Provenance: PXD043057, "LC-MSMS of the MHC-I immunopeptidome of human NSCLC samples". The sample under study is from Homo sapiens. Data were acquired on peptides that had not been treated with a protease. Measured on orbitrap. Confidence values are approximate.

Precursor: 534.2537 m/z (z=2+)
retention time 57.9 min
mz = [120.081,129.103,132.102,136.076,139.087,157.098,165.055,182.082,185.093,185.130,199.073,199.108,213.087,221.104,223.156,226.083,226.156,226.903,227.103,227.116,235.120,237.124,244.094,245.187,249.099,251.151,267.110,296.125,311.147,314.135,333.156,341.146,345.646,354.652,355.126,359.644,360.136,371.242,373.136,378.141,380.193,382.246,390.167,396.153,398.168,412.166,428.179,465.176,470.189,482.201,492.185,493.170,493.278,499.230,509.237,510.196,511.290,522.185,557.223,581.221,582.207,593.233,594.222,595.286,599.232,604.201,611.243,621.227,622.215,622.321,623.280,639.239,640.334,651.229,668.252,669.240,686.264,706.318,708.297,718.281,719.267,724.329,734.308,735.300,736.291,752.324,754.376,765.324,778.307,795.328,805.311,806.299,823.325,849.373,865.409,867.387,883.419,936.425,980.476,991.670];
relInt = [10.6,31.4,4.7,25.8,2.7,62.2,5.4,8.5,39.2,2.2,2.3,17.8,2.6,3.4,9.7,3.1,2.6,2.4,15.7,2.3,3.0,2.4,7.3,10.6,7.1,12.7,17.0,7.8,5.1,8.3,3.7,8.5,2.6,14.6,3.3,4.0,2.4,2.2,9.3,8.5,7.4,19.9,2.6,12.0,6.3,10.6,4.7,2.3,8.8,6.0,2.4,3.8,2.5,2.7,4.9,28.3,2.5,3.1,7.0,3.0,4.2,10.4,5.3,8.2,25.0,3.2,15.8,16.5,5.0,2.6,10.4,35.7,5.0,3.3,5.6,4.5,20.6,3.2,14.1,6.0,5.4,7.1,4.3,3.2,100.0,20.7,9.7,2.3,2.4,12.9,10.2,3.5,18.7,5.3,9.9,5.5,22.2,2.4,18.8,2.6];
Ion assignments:
132.102  y1+
245.187  y2+
382.246  y3+
511.290  y4+
640.334  y5+
754.376  y6+
883.419  y7+
980.476  y8+
185.093  b2+
314.135  b3+
428.179  b4+
557.223  b5+
686.264  b6+
823.325  b7+
412.166  b7++
493.278  y4-H2O+
622.321  y5-H2O+
865.409  y7-H2O+
296.125  b3-H2O+
668.252  b6-H2O+
669.240  b6-NH3+
805.311  b7-H2O+
806.299  b7-NH3+
157.098  a2+
795.328  a7+
341.146  int. PEN
355.126  int. ENE-H2O
373.136  int. ENE
378.141  int. EEH-H2O
380.193  int. EHI
396.153  int. EEH
470.189  int. PENE
509.237  int. EEHI
510.196  int. NEEH
599.232  int. PENEE
736.291  int. PENEEH
Candidate sequences:
#1 SPENEEHIL | 99%
PTMs: none
Elemental formula: C45H70N12O18
Theoretical neutral mass: 1066.4931 Da
Precursor error: -0.2 ppm
Share of listed intensity explained: 54%
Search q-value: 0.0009
Organism: Homo sapiens
Measured neutral mass: 1066.493 Da